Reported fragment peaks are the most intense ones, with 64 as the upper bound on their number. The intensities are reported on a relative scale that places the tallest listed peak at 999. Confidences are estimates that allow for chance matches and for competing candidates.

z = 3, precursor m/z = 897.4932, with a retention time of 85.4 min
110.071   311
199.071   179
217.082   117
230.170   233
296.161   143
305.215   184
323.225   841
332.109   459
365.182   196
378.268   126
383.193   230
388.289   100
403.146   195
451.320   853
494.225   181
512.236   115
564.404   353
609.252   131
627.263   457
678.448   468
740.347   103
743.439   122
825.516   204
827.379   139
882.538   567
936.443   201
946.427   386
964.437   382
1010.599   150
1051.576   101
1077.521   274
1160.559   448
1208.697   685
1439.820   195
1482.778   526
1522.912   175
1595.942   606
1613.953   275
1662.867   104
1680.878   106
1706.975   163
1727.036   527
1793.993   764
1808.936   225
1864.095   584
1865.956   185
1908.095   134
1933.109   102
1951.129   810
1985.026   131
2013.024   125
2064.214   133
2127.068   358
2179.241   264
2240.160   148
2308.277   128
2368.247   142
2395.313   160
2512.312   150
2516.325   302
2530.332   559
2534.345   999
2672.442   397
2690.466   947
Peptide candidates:
1. [TMTpro]-Q[Ammonia-loss]LASEDISHITPTQGFNIK[TMTpro] | very low, 35%
2. something else | medium, 65%
Precursor neutral mass: 2689.458 Da
Explained peaks: 110.071: Imm-H, 305.215: intact tag, 332.109: internal-SED, 403.146: internal-ASED, 451.320: y1, 564.404: y2, 678.448: y3, 825.516: y4, 882.538: y5, 1010.599: y6, 1208.697: y8, 1482.778: b11, 1662.867: b13-18, 1680.878: b13, 1808.936: b14, 1865.956: b15, 1985.026: a16, 2013.024: b16, 2127.068: b17, 2240.160: b18, 2690.466: p

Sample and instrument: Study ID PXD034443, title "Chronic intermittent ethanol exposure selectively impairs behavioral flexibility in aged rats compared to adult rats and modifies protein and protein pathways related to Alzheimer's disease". This one is from Rattus norvegicus. Experimental condition: material: hippocampus; time: young adult (8 weeks old at start); tmt mix: ethanol gavage and water gavage rats; fraction: 6. Digestion enzyme: trypsin. Analysis was carried out on Q Exactive HF.